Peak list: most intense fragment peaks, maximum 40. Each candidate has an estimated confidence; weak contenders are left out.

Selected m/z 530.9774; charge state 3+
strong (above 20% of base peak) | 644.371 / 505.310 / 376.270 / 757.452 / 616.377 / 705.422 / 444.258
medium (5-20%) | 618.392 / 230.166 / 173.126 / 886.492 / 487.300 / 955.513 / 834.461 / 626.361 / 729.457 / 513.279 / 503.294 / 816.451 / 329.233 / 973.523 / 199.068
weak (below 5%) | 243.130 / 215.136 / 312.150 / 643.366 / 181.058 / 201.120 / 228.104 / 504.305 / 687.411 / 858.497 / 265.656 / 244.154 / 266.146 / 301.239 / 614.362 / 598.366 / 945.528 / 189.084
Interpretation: (+229.16)-VDSLLESLEK(+229.16)
Posterior probability: 99%
PTMs: a TMT 6/10/11-plex tag on the N-terminus and a TMT 6/10/11-plex tag on K10 | Formula: C65[13C]8H125N13[15N]2O23 | Precursor error: -11.2 ppm | Intensity explained: 94% | Protein: Heterogeneous nuclear ribonucleoproteins C1/C2 (Hnrnpc, Q9Z204) | Taxon: Mus musculus | Measured neutral mass: 1589.910 Da | Stretches of unproven order: S3-L4
Fragment assignments:
m/z 173.126: int(SL-CO)
m/z 201.120: int(SL)
m/z 215.136: int(LE-CO)
m/z 230.166: whole tag
m/z 243.130: int(LE)
m/z 244.154: y2-H2O++
m/z 301.239: a1+
m/z 329.233: b1+
m/z 376.270: y1+
m/z 444.258: b2+
m/z 487.300: y2-H2O+
m/z 503.294: a3+
m/z 505.310: y2+
m/z 513.279: b3-H2O+
m/z 616.377: a4+
m/z 618.392: y3+
m/z 626.361: b4-H2O+
m/z 644.371: b4+
m/z 687.411: y4-H2O+
m/z 705.422: y4+
m/z 729.457: a5+
m/z 757.452: b5+
m/z 816.451: y5-H2O+
m/z 834.461: y5+
m/z 858.497: a6+
m/z 886.492: b6+
m/z 945.528: a7+
m/z 955.513: b7-H2O+
m/z 973.523: b7+

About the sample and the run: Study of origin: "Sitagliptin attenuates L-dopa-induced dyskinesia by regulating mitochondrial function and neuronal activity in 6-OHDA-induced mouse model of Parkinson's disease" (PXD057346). Sampled organism(s): Mus musculus. Sample details: run type: fraction series; material: striatum; mixed conditions: vehicle + L-dopa and sitagliptin + L-dopa; fraction: fraction 05. The protein sample was treated with trypsin for digestion. Fragmentation by HCD; spectra measured on Orbitrap Exploris 240.